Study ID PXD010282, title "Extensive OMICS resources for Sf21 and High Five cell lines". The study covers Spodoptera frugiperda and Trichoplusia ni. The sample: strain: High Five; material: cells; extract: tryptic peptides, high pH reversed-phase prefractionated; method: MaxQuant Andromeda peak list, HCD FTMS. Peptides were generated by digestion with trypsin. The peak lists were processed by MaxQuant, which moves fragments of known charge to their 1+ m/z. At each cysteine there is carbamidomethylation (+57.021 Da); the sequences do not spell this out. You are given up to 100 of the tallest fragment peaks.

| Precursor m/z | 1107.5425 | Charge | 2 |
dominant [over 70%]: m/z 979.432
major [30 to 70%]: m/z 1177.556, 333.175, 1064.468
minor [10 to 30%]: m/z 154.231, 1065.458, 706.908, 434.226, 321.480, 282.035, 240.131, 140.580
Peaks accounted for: y3 = 333.175, y4 = 434.226, y10 = 1064.468, y11 = 1177.556
Interpretation: LLASASEDHIIDIGDTETGEK
Match probability: 60%
Lower-ranked matches: none in contention